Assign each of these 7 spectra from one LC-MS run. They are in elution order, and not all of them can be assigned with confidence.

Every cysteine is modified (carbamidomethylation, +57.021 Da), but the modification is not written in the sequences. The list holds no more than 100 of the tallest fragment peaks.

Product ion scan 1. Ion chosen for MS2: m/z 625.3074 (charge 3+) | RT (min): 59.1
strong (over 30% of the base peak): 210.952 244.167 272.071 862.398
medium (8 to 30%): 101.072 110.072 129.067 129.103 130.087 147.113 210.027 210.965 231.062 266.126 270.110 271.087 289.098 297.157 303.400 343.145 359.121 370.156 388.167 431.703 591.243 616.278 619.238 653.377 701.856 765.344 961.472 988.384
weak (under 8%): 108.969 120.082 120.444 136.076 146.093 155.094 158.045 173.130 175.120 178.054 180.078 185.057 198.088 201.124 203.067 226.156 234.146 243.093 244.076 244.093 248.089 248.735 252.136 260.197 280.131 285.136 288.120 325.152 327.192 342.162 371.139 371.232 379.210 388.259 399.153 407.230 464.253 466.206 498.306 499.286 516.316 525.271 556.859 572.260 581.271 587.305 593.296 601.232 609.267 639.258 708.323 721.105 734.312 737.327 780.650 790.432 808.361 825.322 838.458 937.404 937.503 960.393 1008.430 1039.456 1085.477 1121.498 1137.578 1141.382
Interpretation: N(+0.98)DQIHQAEFHHQQIK, 99%
Peaks accounted for:
immonium Q 101.072
immonium H 110.072
immonium F 120.082
y1-H2O 129.103
y1-NH3 130.087
y1 147.113
a2 203.067
b2 231.062
y2 260.197
y5²⁺ 327.192
b3 359.121
y3-NH3 371.232
internal-QIH 379.210
y3 388.259
internal-HQAE 466.206
y4-H2O 498.306
y4-NH3 499.286
y4 516.316
a5 581.271
b5 609.267
y5 653.377
y11²⁺ 701.856
b6 737.327
y6 790.432
b7 808.361
b8 937.404
y7 937.503
y9 1137.578

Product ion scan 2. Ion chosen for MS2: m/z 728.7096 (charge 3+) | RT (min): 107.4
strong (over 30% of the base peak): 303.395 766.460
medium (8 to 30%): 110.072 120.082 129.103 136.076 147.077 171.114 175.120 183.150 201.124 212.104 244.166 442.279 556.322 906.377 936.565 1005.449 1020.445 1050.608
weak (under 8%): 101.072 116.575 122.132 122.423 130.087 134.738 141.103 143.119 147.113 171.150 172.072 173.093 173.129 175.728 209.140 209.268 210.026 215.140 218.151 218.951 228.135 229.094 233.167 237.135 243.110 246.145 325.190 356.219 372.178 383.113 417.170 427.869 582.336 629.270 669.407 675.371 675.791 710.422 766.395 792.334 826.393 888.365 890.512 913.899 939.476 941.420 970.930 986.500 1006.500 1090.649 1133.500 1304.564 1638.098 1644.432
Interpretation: ESFHGAYNVQNGLPLNPIGR picked at isotope +1, 99%
Peaks accounted for:
immonium Q 101.072
immonium H 110.072
y2²⁺ 116.575
immonium F 120.082
immonium Y 136.076
internal-GL-CO 143.119
internal-GL 171.114
internal-NG 172.072
y1 175.120
internal-NP 212.104
internal-VQ 228.135
internal-QN 243.110
internal-PLN 325.190
y4 442.279
y5 556.322
b6 629.270
y6 669.407
y7 766.460
b7 792.334
b8-H2O 888.365
b8 906.377
y9 936.565
b9 1005.449
y10 1050.608
b10 1133.500
b12 1304.564

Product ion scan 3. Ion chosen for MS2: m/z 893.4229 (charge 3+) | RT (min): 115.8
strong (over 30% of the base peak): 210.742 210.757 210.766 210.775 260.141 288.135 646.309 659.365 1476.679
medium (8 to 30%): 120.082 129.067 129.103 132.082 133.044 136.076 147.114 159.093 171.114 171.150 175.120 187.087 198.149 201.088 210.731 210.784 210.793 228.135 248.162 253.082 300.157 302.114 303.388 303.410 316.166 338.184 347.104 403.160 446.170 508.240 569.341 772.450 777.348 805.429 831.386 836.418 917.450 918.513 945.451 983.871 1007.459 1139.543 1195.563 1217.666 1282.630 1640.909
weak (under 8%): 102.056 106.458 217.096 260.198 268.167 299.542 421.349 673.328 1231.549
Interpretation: TWDCAVQVQIPDKEMVMPGEDTK picked at isotope +1, 90%
Peaks accounted for:
immonium E 102.056
y1-H2O 129.103
immonium C(cam) 133.044
y1 147.114
immonium W 159.093
y2 248.162
a2 260.141
b2 288.135
internal-DCA 347.104
b3 403.160
internal-DCAV 446.170
y6 646.309
y7 777.348
y9 1007.459
y21²⁺ 1195.563
y13 1476.679

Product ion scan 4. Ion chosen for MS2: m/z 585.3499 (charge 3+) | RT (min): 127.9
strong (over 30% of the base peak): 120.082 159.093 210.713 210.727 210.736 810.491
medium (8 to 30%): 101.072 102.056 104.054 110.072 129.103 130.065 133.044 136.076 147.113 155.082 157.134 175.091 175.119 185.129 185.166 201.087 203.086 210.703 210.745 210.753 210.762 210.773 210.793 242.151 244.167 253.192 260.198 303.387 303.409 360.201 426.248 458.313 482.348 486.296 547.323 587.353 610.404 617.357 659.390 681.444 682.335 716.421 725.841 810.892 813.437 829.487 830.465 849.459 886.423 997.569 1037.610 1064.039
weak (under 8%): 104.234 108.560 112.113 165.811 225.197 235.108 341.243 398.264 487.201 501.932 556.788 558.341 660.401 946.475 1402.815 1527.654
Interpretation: LRVLQAELNVEDIIK picked at isotope +1, 99%
Peaks accounted for:
immonium Q 101.072
immonium E 102.056
y1-H2O 129.103
y1 147.113
y2 260.198
b4 482.348
y14³⁺ 547.323
b5 610.404
y5 617.357
b6 681.444
y6 716.421
b7 810.491
y7-NH3 813.437
y7 830.465
b9 1037.610

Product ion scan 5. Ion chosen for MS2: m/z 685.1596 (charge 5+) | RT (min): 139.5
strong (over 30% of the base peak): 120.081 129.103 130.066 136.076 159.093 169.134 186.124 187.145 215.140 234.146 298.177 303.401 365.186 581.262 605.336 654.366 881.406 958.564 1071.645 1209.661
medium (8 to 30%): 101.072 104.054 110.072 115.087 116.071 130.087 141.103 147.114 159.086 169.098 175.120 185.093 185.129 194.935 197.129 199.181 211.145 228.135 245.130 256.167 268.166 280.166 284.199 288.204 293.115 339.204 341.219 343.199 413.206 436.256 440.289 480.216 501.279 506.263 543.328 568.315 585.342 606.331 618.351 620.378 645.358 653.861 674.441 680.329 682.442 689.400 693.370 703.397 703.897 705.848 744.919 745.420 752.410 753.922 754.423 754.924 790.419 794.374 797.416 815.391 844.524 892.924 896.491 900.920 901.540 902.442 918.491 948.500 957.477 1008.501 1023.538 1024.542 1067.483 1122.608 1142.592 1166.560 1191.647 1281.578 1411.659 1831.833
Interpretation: GKGAVLRPSLDDPVTIEYVKDVWSNVTDMSK picked at isotope +2, 99%
Peaks accounted for:
immonium M 104.054
y1-H2O 129.103
y1-NH3 130.087
immonium Y 136.076
y1 147.114
immonium W 159.093
b2-NH3 169.098
b2 186.124
internal-GAV 228.135
y2 234.146
internal-PSL-H2O 280.166
internal-AVL 284.199
internal-PSL 298.177
internal-GAVL 341.219
internal-VKD 343.199
y3 365.186
internal-PSLD 413.206
y4 480.216
internal-YVKD 506.263
y5 581.262
b12²⁺ 605.336
b13-NH3²⁺ 645.358
b13²⁺ 653.861
b13²⁺ isotope 654.366
y6 680.329
b7 682.442
b14²⁺ 703.397
b14²⁺ isotope 703.897
b15-H2O²⁺ 744.919
b15-H2O²⁺ isotope 745.420
b15²⁺ 753.922
b15²⁺ isotope 754.423
b15²⁺ 2nd isotope 754.924
y7 794.374
y8 881.406
y15²⁺ 900.920
y16²⁺ 957.477
y9 1067.483
y10 1166.560
b12-H2O 1191.647
b12 1209.661
y11 1281.578

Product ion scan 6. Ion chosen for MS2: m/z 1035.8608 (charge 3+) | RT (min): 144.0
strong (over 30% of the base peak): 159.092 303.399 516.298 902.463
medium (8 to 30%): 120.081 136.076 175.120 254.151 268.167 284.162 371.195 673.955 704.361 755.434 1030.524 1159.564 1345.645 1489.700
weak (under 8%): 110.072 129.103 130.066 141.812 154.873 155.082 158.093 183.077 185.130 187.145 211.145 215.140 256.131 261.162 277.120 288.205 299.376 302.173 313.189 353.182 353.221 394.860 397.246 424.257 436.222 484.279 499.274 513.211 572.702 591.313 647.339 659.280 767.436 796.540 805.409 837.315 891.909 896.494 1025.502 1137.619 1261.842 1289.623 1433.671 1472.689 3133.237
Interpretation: ITSISPGVVATEIFEAGSWEQPTGMPMLR picked at isotope +1, 99%
Peaks accounted for:
immonium F 120.081
internal-PG 155.082
y1-NH3 158.093
immonium W 159.092
y1 175.120
a2 187.145
b2 215.140
internal-PGV 254.151
internal-PTG 256.131
internal-IF 261.162
internal-FE 277.120
b3-H2O 284.162
y2 288.205
b3 302.173
internal-PGVV 353.221
b4-H2O 397.246
internal-PGVVA 424.257
b5-H2O 484.279
y4-NH3 499.274
y4 516.298
y5 647.339
y6 704.361
b8 755.434
y7 805.409
y8 902.463
y9 1030.524
b12-H2O 1137.619
y10 1159.564
y11 1345.645
y13 1489.700

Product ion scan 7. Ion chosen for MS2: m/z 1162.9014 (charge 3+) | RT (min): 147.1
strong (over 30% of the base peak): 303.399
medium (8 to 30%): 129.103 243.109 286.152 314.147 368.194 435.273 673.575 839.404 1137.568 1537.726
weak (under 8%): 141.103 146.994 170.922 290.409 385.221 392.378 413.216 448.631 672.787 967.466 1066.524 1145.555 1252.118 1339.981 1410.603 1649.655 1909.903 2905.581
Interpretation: GANAVGYTSYPDNVVYKFCELAVQTGMDIFR picked at isotope +1, 60%; alternatively GANAVGYTSYPDN(+0.98)VVYKFCELAVQTGMDIFR, 30%
The 1 Da shift has two readings: isotope or deamidation.
Peaks accounted for for the leading candidate:
b3 243.109
a4 286.152
b4 314.147
a5 385.221
b5 413.216
y3 435.273
y7 839.404
y8 967.466
y9 1066.524
y10 1137.568
y19²⁺ 1145.555

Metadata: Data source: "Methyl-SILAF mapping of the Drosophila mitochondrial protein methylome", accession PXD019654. The sample material stems from Drosophila melanogaster. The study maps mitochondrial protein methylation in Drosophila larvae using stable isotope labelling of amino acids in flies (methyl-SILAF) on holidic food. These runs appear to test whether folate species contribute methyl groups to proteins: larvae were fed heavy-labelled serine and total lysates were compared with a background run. Larvae grown on holidic food with light or isotope-labelled serine; total larval proteins reduced, alkylated, trypsin-digested, desalted on C18; LC-MS/MS on Q Exactive HF. The peptides result from digestion with trypsin. Which fragmentation method? HCD.